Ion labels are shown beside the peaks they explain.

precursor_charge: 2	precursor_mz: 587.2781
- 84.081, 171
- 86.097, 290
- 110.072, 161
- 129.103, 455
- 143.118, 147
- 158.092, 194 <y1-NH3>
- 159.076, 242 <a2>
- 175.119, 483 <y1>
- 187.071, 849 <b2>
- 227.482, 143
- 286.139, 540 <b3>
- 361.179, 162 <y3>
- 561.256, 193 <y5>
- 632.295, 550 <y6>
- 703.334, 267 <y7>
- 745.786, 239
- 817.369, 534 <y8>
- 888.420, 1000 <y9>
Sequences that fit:
  DAVANAAAEGER (high)
Modified residues: none; Molecular formula: C46H76N16O20; Calculated monoisotopic mass: 1172.5422 Da; Matched intensity: 76%; Bonds covered: 8 of 11; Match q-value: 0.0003; Order taken from the database: D1-A2, A8-E9, G10-E11

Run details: The sample: organism: marine phytoplankton community (marine metagenome); material: seawater particulate biomass on GFF filter; setting: coastal Antarctic surface ocean, shipboard incubation; treatment: iron + zinc. The protease used was trypsin. Instrument of acquisition: Orbitrap Fusion.